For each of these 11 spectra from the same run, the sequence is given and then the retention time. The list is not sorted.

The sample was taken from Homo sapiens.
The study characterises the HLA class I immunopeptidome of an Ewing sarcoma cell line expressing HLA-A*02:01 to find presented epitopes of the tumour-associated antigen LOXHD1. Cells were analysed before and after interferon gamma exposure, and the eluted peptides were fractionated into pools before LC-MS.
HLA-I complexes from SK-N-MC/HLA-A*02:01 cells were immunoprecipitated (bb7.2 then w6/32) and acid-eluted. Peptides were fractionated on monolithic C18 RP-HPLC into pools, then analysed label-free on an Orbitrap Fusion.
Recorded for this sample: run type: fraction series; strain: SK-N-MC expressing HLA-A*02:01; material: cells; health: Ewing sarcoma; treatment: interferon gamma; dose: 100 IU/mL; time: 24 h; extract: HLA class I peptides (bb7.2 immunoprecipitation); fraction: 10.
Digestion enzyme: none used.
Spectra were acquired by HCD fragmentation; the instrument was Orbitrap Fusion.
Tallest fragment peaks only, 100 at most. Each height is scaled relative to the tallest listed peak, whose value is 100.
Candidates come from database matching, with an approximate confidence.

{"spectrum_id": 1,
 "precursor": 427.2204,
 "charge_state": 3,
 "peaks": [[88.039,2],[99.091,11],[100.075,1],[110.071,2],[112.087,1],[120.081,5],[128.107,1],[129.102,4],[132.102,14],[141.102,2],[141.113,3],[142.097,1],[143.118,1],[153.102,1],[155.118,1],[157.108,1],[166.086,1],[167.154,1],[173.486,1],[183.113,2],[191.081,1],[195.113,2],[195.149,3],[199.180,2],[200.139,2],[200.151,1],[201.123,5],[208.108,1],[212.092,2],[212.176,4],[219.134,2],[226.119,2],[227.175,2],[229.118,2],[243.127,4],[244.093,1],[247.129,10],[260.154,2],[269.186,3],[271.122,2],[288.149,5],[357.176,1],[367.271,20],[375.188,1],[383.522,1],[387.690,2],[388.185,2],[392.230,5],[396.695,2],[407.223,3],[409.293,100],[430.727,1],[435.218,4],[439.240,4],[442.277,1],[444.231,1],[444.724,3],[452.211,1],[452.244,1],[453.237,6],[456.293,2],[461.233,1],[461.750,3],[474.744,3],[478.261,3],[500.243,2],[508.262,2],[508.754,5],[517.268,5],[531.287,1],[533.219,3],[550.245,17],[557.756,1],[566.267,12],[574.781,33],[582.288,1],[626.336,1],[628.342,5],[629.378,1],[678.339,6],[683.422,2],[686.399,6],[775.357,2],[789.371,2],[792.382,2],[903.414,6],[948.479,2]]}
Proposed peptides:
1. RMFDKNLQDL: firm
Matched peaks: imm. D = 88.039 | imm. R-NH3 = 112.087 | imm. F = 120.081 | y1 = 132.102 | y2-H2O = 229.118 | y2 = 247.129 | a2 = 260.154 | b2-NH3 = 271.122 | b2 = 288.149 | y3-H2O = 357.176 | y3 = 375.188 | b6-H2O^2+ = 387.690 | b6-NH3^2+ = 388.185 | b6^2+ = 396.695 | a3 = 407.223 | b3 = 435.218 | b7-H2O^2+ = 444.231 | b7-NH3^2+ = 444.724 | b7^2+ = 453.237 | b8-H2O^2+ = 508.262 | b8-NH3^2+ = 508.754 | b8^2+ = 517.268 | b4-NH3 = 533.219 | b4 = 550.245 | b9-NH3^2+ = 566.267 | b9^2+ = 574.781 | b5 = 678.339 | b6-NH3 = 775.357 | b6 = 792.382
Elution time: 56.2 minutes

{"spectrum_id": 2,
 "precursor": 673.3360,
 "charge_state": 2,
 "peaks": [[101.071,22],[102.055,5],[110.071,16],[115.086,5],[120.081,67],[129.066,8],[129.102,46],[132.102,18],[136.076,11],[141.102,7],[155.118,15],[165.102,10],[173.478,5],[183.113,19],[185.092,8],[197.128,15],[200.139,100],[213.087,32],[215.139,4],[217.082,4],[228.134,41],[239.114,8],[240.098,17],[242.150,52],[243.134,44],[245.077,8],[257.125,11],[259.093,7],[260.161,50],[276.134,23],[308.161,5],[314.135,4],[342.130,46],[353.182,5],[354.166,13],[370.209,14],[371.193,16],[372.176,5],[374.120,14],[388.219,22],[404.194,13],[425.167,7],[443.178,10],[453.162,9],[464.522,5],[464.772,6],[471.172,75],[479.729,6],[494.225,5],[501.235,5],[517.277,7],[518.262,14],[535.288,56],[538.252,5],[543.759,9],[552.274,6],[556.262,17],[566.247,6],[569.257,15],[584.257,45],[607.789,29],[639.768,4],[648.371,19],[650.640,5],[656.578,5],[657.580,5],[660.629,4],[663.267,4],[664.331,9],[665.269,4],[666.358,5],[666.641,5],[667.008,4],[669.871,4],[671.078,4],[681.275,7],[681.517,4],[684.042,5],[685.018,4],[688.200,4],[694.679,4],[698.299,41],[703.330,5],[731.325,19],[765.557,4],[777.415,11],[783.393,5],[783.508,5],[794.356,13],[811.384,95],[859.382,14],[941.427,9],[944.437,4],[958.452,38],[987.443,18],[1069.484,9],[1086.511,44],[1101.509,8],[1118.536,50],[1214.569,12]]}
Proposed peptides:
1. NLPDEEIFQQL: firm
Matched peaks: imm. Q = 101.071 | imm. E = 102.055 | imm. F = 120.081 | y1 = 132.102 | int. PD-CO = 185.092 | a2 = 200.139 | int. PD = 213.087 | int. DE-CO = 217.082 | b2 = 228.134 | y2-H2O = 242.150 | y2-NH3 = 243.134 | int. DE = 245.077 | int. QQ = 257.125 | int. EE = 259.093 | y2 = 260.161 | int. FQ = 276.134 | b3-NH3 = 308.161 | int. PDE = 342.130 | int. EEI-H2O = 354.166 | y3-H2O = 370.209 | y3-NH3 = 371.193 | int. EEI = 372.176 | int. DEE = 374.120 | y3 = 388.219 | int. FQQ = 404.194 | int. PDEE = 471.172 | y4-H2O = 517.277 | y4-NH3 = 518.262 | y4 = 535.288 | b5 = 569.257 | int. PDEEI = 584.257 | y5 = 648.371 | p-H2O^2+ = 664.331 | b6-NH3 = 681.275 | b6 = 698.299 | int. PDEEIF = 731.325 | y6 = 777.415 | a7 = 783.393 | b7-NH3 = 794.356 | b7 = 811.384 | b8-NH3 = 941.427 | b8 = 958.452 | b9-NH3 = 1069.484 | b9 = 1086.511 | y9-NH3 = 1101.509 | y9 = 1118.536 | b10 = 1214.569
Elution time: 98.6 minutes

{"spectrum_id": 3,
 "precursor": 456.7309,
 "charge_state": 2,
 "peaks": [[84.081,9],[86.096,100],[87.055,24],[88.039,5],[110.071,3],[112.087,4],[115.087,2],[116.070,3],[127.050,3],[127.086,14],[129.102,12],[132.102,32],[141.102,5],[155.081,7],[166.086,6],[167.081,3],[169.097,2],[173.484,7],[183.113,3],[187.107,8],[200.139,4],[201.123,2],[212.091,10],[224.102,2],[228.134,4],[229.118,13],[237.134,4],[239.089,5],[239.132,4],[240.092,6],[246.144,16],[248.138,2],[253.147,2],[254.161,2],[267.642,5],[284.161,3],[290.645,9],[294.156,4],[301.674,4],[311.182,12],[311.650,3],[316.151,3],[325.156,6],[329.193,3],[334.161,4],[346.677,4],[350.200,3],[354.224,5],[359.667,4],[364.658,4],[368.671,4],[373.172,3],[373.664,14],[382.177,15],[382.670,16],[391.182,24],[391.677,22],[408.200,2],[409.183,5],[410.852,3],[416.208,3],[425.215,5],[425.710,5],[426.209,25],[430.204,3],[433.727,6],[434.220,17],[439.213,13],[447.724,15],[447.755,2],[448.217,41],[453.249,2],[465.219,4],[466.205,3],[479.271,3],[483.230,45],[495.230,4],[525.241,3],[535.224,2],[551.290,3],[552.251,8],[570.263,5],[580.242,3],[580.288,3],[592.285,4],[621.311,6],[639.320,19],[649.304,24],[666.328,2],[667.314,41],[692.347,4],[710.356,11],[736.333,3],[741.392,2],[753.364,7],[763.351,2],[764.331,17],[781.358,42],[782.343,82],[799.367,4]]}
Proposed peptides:
1. GPRDGPSNL: firm
Matched peaks: imm. L/I = 86.096 | imm. N = 87.055 | imm. D = 88.039 | imm. R-NH3 = 112.087 | a2 = 127.086 | y1 = 132.102 | b2 = 155.081 | y2-H2O = 228.134 | y2-NH3 = 229.118 | y2 = 246.144 | int. PR = 254.161 | b6^2+ = 290.645 | b3-NH3 = 294.156 | b3 = 311.182 | y3-NH3 = 316.151 | b7-H2O^2+ = 325.156 | b7^2+ = 334.161 | b8-H2O^2+ = 382.177 | b8-NH3^2+ = 382.670 | b8^2+ = 391.182 | b4-H2O = 408.200 | b4-NH3 = 409.183 | b4 = 426.209 | p-H2O^2+ = 447.724 | p-NH3^2+ = 448.217 | b5-H2O = 465.219 | b5-NH3 = 466.205 | b5 = 483.230 | b6 = 580.288 | a7 = 639.320 | b7-H2O = 649.304 | b7 = 667.314 | a8 = 753.364 | b8-H2O = 763.351 | b8-NH3 = 764.331 | b8 = 781.358
Elution time: 27.1 minutes

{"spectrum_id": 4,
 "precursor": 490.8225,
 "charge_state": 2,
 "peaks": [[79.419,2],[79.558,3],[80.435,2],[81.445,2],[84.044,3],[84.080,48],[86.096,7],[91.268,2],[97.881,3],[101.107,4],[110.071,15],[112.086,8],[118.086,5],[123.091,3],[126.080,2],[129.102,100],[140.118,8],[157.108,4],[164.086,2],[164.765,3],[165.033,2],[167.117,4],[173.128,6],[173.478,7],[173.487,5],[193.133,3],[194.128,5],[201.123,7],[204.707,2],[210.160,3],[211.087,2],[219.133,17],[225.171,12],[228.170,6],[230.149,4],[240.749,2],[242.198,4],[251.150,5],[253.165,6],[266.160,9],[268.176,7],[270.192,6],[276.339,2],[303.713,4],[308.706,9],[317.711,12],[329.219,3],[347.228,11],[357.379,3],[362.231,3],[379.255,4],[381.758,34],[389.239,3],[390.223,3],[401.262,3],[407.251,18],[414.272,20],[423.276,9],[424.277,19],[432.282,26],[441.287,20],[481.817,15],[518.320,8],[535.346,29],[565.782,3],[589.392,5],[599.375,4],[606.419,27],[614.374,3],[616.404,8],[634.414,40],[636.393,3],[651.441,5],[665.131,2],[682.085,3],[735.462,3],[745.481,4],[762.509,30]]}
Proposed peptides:
1. RLHKVKTV: firm
Matched peaks: imm. K-NH3 = 84.080 | imm. L/I = 86.096 | imm. K = 101.107 | imm. H = 110.071 | imm. R-NH3 = 112.086 | y1 = 118.086 | y2-H2O = 201.123 | y2 = 219.133 | int. KV = 228.170 | int. KT = 230.149 | a2 = 242.198 | int. LH = 251.150 | b2-NH3 = 253.165 | int. HK = 266.160 | b4^2+ = 268.176 | b2 = 270.192 | b5-H2O^2+ = 308.706 | b5^2+ = 317.711 | y3-H2O = 329.219 | y3 = 347.228 | a3 = 379.255 | b6^2+ = 381.758 | b3-H2O = 389.239 | b3-NH3 = 390.223 | b3 = 407.251 | b7-H2O^2+ = 423.276 | b7^2+ = 432.282 | p-H2O^2+ = 481.817 | b4-NH3 = 518.320 | b4 = 535.346 | a5 = 606.419 | b5-H2O = 616.404 | b5 = 634.414 | b6-NH3 = 745.481 | b6 = 762.509
Elution time: 22.2 minutes

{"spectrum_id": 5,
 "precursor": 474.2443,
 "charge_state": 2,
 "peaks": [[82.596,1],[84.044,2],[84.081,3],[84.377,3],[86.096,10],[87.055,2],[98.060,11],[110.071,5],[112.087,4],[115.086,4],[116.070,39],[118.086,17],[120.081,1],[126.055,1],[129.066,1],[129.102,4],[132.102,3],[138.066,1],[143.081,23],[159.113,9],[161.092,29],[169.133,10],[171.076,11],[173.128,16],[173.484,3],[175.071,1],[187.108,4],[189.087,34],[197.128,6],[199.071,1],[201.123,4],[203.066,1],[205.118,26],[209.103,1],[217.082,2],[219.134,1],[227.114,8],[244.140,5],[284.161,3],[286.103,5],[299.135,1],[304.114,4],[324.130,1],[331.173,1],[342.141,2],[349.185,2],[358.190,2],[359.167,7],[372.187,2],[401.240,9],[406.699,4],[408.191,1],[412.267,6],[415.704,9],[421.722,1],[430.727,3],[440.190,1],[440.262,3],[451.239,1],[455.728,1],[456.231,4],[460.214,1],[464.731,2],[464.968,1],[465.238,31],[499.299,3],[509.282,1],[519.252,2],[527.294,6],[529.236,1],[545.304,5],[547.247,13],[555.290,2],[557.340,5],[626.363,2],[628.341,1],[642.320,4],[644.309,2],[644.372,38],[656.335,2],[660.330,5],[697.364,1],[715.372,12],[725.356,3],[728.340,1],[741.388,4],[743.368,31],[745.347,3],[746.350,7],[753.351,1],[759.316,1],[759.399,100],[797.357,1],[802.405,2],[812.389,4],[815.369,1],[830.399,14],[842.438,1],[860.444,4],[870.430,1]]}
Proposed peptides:
1. STDSRPVSV: firm
Matched peaks: imm. R-NH3 = 112.087 | y1 = 118.086 | a2 = 161.092 | int. PV-CO = 169.133 | b2-H2O = 171.076 | int. DS-CO = 175.071 | y2-H2O = 187.108 | b2 = 189.087 | int. PV = 197.128 | int. TD-H2O = 199.071 | int. DS = 203.066 | y2 = 205.118 | int. TD = 217.082 | int. SR = 244.140 | int. PVS = 284.161 | b3-H2O = 286.103 | b3 = 304.114 | int. DSR = 359.167 | b7^2+ = 372.187 | y4 = 401.240 | b8-H2O^2+ = 406.699 | b8^2+ = 415.704 | y8-H2O^2+ = 421.722 | y8^2+ = 430.727 | int. SRPV = 440.262 | int. TDSR = 460.214 | p-H2O^2+ = 465.238 | a5 = 519.252 | b5-H2O = 529.236 | b5 = 547.247 | y5 = 557.340 | y6-H2O = 626.363 | y6 = 644.372 | a7 = 715.372 | b7-H2O = 725.356 | y7-H2O = 741.388 | b7 = 743.368 | y7 = 759.399 | a8 = 802.405 | b8-H2O = 812.389 | b8 = 830.399 | y8-H2O = 842.438 | y8 = 860.444
Elution time: 27.4 minutes

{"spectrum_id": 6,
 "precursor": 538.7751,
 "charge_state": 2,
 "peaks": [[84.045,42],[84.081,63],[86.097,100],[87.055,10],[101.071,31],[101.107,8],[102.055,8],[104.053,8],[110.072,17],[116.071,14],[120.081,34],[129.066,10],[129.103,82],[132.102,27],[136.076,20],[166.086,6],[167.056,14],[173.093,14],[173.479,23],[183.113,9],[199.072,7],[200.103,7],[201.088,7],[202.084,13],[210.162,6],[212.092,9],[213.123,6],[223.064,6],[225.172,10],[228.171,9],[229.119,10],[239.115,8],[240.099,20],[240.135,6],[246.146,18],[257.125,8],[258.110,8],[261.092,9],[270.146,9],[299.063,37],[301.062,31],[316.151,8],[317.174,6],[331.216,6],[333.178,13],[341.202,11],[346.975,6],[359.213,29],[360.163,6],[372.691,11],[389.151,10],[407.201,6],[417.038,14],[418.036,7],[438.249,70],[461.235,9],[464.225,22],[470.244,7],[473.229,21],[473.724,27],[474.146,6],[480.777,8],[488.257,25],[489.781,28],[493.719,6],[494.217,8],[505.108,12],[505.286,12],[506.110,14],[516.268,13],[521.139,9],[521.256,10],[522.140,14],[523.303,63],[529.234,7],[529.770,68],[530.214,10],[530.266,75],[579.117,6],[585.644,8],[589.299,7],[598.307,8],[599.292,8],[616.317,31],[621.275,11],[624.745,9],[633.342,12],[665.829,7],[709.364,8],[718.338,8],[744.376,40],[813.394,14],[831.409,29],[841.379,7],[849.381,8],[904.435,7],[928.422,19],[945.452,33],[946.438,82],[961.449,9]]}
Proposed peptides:
1. KVMEQQSNL: firm
Matched peaks: imm. E-H2O = 84.045 | imm. K-NH3 = 84.081 | imm. L/I = 86.097 | imm. N = 87.055 | imm. Q = 101.071 | a1 = 101.107 | imm. E = 102.055 | imm. M = 104.053 | y1 = 132.102 | b2-H2O = 210.162 | b2 = 228.171 | y2-NH3 = 229.119 | y2 = 246.146 | y3-NH3 = 316.151 | a3 = 331.216 | y3 = 333.178 | b3-H2O = 341.202 | b3 = 359.213 | int. VME = 360.163 | b6^2+ = 372.691 | int. MEQ = 389.151 | b7-H2O^2+ = 407.201 | y4 = 461.235 | b8-H2O^2+ = 464.225 | b4-H2O = 470.244 | b8^2+ = 473.229 | b4 = 488.257 | p-H2O^2+ = 529.770 | p-NH3^2+ = 530.266 | y5 = 589.299 | b5-H2O = 598.307 | b5-NH3 = 599.292 | b5 = 616.317 | y6 = 718.338 | b6 = 744.376 | b7-H2O = 813.394 | b7 = 831.409 | y7 = 849.381 | b8-NH3 = 928.422 | b8 = 945.452
Elution time: 29.0 minutes

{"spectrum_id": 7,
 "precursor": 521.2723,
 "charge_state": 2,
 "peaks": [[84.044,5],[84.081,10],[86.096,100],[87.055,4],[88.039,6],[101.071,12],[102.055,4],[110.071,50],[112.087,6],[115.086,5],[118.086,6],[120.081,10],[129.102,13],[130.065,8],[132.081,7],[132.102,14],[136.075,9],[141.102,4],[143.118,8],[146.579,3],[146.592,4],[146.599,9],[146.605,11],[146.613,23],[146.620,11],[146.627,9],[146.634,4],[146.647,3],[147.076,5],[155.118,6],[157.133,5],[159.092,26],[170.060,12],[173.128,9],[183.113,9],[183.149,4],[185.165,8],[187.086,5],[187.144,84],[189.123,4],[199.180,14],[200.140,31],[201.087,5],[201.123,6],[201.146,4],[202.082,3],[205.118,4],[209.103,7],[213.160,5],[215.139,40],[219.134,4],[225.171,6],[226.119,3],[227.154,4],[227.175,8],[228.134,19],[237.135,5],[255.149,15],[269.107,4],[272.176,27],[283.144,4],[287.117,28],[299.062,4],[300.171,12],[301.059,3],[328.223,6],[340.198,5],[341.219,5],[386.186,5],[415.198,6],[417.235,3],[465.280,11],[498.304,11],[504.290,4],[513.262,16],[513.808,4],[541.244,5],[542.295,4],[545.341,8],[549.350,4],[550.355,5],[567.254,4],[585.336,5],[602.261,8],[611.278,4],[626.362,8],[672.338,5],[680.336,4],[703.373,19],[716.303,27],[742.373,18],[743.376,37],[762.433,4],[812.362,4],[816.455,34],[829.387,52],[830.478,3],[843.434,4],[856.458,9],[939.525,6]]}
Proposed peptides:
1. WLAETTHAL: good
Matched peaks: imm. E-H2O = 84.044 | imm. L/I = 86.096 | imm. E = 102.055 | imm. H = 110.071 | y1 = 132.102 | imm. W = 159.092 | a2 = 272.176 | b2 = 300.171 | y3 = 340.198 | y5 = 542.295 | y7 = 742.373
Elution time: 57.9 minutes

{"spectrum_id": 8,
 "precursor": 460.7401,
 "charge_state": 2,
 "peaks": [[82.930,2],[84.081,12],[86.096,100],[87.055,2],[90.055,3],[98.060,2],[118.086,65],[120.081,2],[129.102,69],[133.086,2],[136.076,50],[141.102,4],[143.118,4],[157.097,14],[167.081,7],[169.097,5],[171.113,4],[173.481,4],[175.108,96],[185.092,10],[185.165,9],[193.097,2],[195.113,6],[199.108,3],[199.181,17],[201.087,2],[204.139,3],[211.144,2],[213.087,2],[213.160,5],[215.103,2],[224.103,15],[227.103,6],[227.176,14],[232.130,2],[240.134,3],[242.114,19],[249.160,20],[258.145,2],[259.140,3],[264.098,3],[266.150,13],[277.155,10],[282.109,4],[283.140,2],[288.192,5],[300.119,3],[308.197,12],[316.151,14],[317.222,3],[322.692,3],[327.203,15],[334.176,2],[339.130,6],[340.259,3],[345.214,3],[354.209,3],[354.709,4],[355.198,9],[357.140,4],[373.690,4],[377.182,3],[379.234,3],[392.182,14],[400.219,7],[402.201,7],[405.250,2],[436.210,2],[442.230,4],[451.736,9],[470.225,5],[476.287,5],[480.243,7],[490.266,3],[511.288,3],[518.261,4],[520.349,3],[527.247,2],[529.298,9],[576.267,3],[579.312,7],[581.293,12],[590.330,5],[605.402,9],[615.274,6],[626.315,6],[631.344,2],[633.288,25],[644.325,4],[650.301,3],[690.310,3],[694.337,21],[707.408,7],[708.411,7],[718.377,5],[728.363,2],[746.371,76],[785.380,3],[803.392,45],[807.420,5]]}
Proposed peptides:
1. YLDPSGLGV: firm
Matched peaks: imm. L/I = 86.096 | y1 = 118.086 | imm. Y = 136.076 | int. GL-CO = 143.118 | y2-H2O = 157.097 | int. PS-H2O = 167.081 | int. GL = 171.113 | y2 = 175.108 | int. PS = 185.092 | int. DP = 213.087 | int. PSG-H2O = 224.103 | int. SGL-H2O = 240.134 | int. PSG = 242.114 | a2 = 249.160 | int. SGL = 258.145 | b2 = 277.155 | int. DPS-H2O = 282.109 | y3 = 288.192 | int. DPS = 300.119 | y4-H2O = 327.203 | y4 = 345.214 | int. PSGL = 355.198 | int. DPSG = 357.140 | b3 = 392.182 | p-H2O^2+ = 451.736 | y6-H2O = 511.288 | y6 = 529.298 | b5 = 576.267 | b6-H2O = 615.274 | y7-H2O = 626.315 | b6 = 633.288 | y7 = 644.325 | a7 = 718.377 | b7-H2O = 728.363 | b7 = 746.371 | b8-H2O = 785.380 | b8 = 803.392
Elution time: 79.1 minutes

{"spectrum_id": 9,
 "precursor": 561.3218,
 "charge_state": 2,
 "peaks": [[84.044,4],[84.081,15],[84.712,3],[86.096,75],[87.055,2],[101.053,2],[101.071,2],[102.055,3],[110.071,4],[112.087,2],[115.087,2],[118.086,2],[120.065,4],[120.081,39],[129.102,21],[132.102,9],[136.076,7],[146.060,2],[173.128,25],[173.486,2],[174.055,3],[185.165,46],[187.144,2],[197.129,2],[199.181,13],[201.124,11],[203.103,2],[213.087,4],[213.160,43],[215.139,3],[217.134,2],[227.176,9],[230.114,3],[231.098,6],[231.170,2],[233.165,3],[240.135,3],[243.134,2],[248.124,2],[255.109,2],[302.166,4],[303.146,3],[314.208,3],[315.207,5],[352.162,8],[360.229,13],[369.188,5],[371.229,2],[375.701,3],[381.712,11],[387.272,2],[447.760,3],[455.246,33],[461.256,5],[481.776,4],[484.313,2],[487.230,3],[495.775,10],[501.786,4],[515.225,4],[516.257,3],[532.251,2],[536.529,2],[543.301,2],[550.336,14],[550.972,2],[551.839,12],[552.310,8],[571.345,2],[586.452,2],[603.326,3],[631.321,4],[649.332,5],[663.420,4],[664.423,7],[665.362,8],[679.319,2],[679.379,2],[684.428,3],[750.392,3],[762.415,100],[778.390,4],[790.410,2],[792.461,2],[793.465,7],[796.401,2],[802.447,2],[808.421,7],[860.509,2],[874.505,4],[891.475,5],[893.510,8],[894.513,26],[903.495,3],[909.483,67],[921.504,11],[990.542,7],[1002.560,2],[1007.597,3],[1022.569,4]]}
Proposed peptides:
1. VLFPDRYVL: firm
Matched peaks: imm. L/I = 86.096 | imm. R-NH3 = 112.087 | imm. F = 120.081 | y1 = 132.102 | imm. Y = 136.076 | a2 = 185.165 | int. PD = 213.087 | b2 = 213.160 | y2 = 231.170 | b3 = 360.229 | int. PDR = 369.188 | y6^2+ = 381.712 | y7^2+ = 455.246 | b8^2+ = 495.775 | int. FPDR = 516.257 | int. PDRY = 532.251 | y4 = 550.336 | int. PDRYV = 631.321 | y5 = 665.362 | y6 = 762.415 | b7 = 891.475 | y7 = 909.483 | b8 = 990.542 | y8 = 1022.569
Probable second peptide in the scan: ILTEIYRIV (2+, m/z 560.34): y1 = 118.086 | b2 = 227.176 | y3 = 387.272 | y5 = 663.420 | y6 = 792.461 | y7 = 893.510
Elution time: 81.4 minutes

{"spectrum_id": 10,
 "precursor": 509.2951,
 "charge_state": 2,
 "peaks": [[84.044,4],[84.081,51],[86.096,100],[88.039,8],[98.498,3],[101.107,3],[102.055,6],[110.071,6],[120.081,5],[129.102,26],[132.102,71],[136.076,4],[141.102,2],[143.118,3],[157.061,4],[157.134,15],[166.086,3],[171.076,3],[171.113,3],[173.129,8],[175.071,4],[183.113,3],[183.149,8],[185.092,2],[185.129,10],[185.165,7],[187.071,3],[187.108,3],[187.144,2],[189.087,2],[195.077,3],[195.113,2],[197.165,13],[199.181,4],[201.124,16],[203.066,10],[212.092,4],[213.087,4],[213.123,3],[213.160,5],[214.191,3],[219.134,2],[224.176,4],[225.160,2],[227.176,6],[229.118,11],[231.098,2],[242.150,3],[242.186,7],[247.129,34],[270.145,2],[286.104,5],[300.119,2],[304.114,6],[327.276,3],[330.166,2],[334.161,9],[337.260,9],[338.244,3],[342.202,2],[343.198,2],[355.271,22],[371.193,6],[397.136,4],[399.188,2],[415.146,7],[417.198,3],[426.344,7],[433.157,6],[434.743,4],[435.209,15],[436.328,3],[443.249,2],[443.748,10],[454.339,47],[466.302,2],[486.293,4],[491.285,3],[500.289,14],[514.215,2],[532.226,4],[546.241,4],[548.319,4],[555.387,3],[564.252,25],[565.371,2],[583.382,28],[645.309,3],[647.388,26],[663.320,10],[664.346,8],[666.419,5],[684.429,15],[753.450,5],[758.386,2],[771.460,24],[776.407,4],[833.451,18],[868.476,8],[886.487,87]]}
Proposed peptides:
1. KLLVETSDL: firm
Matched peaks: imm. E-H2O = 84.044 | imm. K-NH3 = 84.081 | imm. L/I = 86.096 | imm. D = 88.039 | a1 = 101.107 | imm. E = 102.055 | y1 = 132.102 | int. TS-H2O = 171.076 | int. SD-CO = 175.071 | int. LV-CO = 185.165 | int. TS = 189.087 | int. LL-CO = 199.181 | int. SD = 203.066 | int. ET-H2O = 213.087 | int. LV = 213.160 | a2 = 214.191 | b2-H2O = 224.176 | b2-NH3 = 225.160 | int. LL = 227.176 | y2-H2O = 229.118 | int. ET = 231.098 | b2 = 242.186 | y2 = 247.129 | int. TSD-H2O = 286.104 | int. TSD = 304.114 | a3 = 327.276 | int. VET = 330.166 | y3 = 334.161 | b3-H2O = 337.260 | b3-NH3 = 338.244 | int. LVE = 342.202 | b3 = 355.271 | y4-H2O = 417.198 | a4 = 426.344 | int. ETSD = 433.157 | b8-H2O^2+ = 434.743 | y4 = 435.209 | b4-H2O = 436.328 | int. LVET = 443.249 | b8^2+ = 443.748 | b4 = 454.339 | p-H2O^2+ = 500.289 | y5-H2O = 546.241 | a5 = 555.387 | y5 = 564.252 | b5-H2O = 565.371 | b5 = 583.382 | y6-H2O = 645.309 | y6 = 663.320 | b6-H2O = 666.419 | b6 = 684.429 | b7-H2O = 753.450 | b7 = 771.460 | y7 = 776.407 | b8-H2O = 868.476 | b8 = 886.487
Probable second peptide in the scan: ALGEPLYRV (2+, m/z 509.29): b2 = 185.129 | b3 = 242.150 | b4 = 371.193 | y5 = 647.388 | y7 = 833.451
Elution time: 59.7 minutes

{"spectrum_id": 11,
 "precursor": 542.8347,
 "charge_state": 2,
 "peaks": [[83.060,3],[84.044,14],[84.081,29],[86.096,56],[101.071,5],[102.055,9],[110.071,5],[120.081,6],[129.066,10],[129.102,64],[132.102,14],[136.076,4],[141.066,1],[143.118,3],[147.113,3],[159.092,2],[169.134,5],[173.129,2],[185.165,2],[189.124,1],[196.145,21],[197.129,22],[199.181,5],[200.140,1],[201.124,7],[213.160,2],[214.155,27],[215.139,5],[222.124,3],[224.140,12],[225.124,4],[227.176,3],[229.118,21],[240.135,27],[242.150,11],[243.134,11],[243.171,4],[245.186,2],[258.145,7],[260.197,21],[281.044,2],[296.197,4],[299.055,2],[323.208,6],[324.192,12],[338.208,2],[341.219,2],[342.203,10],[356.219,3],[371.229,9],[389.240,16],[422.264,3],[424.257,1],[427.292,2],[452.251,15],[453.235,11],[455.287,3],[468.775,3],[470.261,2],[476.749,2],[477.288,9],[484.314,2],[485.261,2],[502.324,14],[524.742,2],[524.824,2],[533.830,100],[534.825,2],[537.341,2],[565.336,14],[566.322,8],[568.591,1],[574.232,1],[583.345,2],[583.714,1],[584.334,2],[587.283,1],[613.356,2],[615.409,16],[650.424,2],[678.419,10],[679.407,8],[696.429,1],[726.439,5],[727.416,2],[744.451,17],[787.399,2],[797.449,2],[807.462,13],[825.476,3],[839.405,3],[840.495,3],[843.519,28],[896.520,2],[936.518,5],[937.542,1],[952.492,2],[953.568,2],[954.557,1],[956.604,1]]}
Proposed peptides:
1. QIVELIEKI: firm
Matched peaks: imm. E-H2O = 84.044 | imm. K-NH3 = 84.081 | imm. L/I = 86.096 | a1 = 101.071 | imm. E = 102.055 | y1 = 132.102 | int. IV-CO = 185.165 | int. LI-CO = 199.181 | int. VE-CO = 201.124 | int. IV = 213.160 | a2 = 214.155 | int. EL-CO = 215.139 | b2-H2O = 224.140 | b2-NH3 = 225.124 | int. LI = 227.176 | int. VE = 229.118 | int. EK-H2O = 240.135 | b2 = 242.150 | int. EL = 243.134 | y2-NH3 = 243.171 | int. EK = 258.145 | y2 = 260.197 | b3-H2O = 323.208 | b3-NH3 = 324.192 | int. ELI-H2O = 338.208 | b3 = 341.219 | int. IVE = 342.203 | int. ELI = 356.219 | y3-H2O = 371.229 | y3 = 389.240 | y7^2+ = 422.264 | b4-H2O = 452.251 | b4-NH3 = 453.235 | int. IVEL = 455.287 | b8-NH3^2+ = 468.775 | b4 = 470.261 | b8^2+ = 477.288 | y4-H2O = 484.314 | int. ELIE = 485.261 | y4 = 502.324 | p-H2O^2+ = 533.830 | b5-H2O = 565.336 | b5-NH3 = 566.322 | b5 = 583.345 | y5 = 615.409 | b6-H2O = 678.419 | b6-NH3 = 679.407 | b6 = 696.429 | y6-H2O = 726.439 | y6 = 744.451 | b7-H2O = 807.462 | b7 = 825.476 | y7 = 843.519 | b8 = 953.568 | y8 = 956.604
Elution time: 80.4 minutes